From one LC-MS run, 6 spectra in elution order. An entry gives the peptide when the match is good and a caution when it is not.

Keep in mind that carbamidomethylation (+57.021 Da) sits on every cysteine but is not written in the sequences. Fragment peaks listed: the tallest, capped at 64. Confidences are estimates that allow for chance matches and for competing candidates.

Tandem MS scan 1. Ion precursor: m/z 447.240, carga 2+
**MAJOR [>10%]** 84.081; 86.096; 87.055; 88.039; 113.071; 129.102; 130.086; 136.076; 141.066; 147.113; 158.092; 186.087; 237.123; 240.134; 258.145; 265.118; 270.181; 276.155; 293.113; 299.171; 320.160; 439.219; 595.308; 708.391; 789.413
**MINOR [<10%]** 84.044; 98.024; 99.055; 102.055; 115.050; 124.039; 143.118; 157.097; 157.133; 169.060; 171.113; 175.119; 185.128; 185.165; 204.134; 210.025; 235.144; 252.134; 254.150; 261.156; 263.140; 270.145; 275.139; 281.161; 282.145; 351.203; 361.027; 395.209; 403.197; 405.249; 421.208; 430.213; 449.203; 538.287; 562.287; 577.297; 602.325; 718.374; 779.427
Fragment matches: y1 +K 147.113; y5 595.308; y6 +L 708.391; b2 +QG 186.087; b3 +L 299.171; y1-H2O 129.102; y1-NH3 130.086; y5-H2O 577.297; b2-NH3 169.060; b3-H2O 281.161; b3-NH3 282.145; a2 158.092; GL-CO internal 143.118; GL internal 171.113; GLV internal 270.181; VDYA internal 449.203; imm. Q-NH3 84.044; imm. K-NH3 84.081; imm. L/I 86.096; imm. D 88.039; imm. Y 136.076
Call: QGLVDYAK
Conf.: 0.70
Runners-up: another sequence or form (0.30)

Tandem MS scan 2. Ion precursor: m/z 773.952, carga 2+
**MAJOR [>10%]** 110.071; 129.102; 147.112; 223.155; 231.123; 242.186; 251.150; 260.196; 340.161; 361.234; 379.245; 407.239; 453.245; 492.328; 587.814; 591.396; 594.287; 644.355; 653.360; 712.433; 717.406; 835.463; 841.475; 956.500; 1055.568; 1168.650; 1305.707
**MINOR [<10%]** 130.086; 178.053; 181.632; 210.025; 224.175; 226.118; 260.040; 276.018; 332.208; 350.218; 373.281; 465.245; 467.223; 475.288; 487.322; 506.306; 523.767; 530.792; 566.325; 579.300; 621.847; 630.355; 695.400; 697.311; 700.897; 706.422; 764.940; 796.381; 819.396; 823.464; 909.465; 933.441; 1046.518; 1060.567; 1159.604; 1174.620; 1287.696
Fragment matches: y1 +K 147.112; y2 +I 260.196; y3 +L 373.281; y4 +N 487.322; y6 +PQ 712.433; y7 +E 841.475; y8 +D 956.500; y9 +V 1055.568; y10 +L 1168.650; y11 +H 1305.707; y11(2+) 653.360; y12(2+) +K 717.406; b2 +LK 242.186; b3 +H 379.245; b4 +L 492.328; b5 +V 591.396; b6 +D 706.422; b7 +E 835.463; b9 +PQ 1060.567; b9(2+) 530.792; b10 +N 1174.620; b10(2+) 587.814; b11 +L 1287.696; b11(2+) 644.355; b12(2+) +I 700.897; y1-H2O 129.102; y1-NH3 130.086; y6-NH3 695.400; y7-H2O 823.464; b2-H2O 224.175; b3-H2O 361.234; b10-NH3(2+) 579.300; precursor-H2O(2+) 764.940; HL-CO internal 223.155; PQ internal 226.118; HL internal 251.150; PQN internal 340.161; HLV internal 350.218; PQNL internal 453.245; HLVD internal 465.245; PQNLI internal 566.325; imm. H 110.071
Call: LKHLVDEPQNLIK
Conf.: 0.99
Runners-up: none in contention
Formula: C70H119N19O20
Monoisotopic mass: 1545.8879 Da
Source protein: Albumin (ALB, P02769)
Organism: Bos taurus

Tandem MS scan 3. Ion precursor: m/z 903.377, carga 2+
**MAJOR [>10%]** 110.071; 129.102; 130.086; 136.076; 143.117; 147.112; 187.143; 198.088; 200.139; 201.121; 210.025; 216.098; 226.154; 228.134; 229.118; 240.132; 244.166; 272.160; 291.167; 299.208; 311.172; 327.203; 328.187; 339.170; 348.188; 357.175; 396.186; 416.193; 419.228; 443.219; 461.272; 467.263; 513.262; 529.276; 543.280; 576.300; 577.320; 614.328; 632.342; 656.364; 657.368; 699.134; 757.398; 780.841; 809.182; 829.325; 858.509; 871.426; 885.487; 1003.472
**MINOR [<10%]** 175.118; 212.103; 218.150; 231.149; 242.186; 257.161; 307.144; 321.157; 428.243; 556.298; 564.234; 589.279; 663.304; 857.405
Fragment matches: nothing assigned
Call: not identified

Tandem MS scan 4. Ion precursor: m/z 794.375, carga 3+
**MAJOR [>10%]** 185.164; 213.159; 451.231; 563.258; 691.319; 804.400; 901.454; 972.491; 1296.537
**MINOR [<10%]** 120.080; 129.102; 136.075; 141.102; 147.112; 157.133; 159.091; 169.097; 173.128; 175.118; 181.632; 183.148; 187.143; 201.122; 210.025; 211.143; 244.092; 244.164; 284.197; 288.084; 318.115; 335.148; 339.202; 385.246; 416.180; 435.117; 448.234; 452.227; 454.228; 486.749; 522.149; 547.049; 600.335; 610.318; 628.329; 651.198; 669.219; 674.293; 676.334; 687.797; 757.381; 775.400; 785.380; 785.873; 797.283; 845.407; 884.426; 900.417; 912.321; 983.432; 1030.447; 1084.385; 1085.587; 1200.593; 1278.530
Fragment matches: y1 +R 175.118; y2 +C 335.148; y3 +I 448.234; y4 +D 563.258; y5 +Q 691.319; y6 +L 804.400; y7 +P 901.454; y7(2+) 451.231; y8 +A 972.491; y8(2+) 486.749; y9 +I 1085.587; y10 +D 1200.593; b2 +LV 213.159; b3 +A 284.197; b4 +T 385.246; b7 +DGA 628.329; b8 +F 775.400; b13 1296.537; y5-NH3 674.293; y7-NH3 884.426; b7-H2O 610.318; b8-H2O 757.381; b13-H2O 1278.530; a2 185.164; a7 600.335; AP-CO internal 141.102; AP internal 169.097; PL-CO internal 183.148; PL internal 211.143; QD internal 244.092; DGD internal 288.084; PLQ internal 339.202; M[+15.9949]DGD internal 435.117; PLQD internal 454.228; imm. F 120.080
Call: LVATDGAFSM[+15.9949]DGDIAPLQDICR
Conf.: 0.99
Runners-up: none in contention
Formula: C100H161N27O36S2
Monoisotopic mass: 2380.1039 Da
Source protein: 2-amino-3-ketobutyrate coenzyme A ligase, mitochondrial (Gcat, O88986)
Organism: Mus musculus

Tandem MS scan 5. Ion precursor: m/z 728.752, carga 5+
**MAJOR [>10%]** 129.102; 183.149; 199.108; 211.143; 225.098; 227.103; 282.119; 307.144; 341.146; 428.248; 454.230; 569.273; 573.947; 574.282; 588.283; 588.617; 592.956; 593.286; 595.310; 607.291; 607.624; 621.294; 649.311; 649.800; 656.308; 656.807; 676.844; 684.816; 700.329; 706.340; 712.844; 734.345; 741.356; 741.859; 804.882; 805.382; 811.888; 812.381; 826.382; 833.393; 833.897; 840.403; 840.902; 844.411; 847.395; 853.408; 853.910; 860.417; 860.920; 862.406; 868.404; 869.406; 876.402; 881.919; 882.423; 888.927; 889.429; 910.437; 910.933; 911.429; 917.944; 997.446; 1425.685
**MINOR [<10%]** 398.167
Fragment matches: nothing assigned
Call: unassigned

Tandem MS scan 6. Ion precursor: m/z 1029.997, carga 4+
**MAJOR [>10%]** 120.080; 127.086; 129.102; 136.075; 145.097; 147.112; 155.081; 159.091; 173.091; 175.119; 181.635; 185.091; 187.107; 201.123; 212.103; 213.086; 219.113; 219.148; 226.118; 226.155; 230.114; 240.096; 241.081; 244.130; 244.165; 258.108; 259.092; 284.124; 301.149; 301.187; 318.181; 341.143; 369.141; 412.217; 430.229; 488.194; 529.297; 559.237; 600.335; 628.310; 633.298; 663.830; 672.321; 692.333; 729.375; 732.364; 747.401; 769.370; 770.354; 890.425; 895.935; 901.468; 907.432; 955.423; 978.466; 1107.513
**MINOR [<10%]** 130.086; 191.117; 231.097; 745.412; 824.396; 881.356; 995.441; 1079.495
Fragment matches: nothing assigned
Call: not identified

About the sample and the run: Sample source (organism): Mus musculus. Sample details: material: keratinocytes; genotype: Cre-inducible TurboID-MAP3K1 transgenic. The proteins were cleaved with trypsin. Fragmentation by HCD; spectra measured on Orbitrap Eclipse.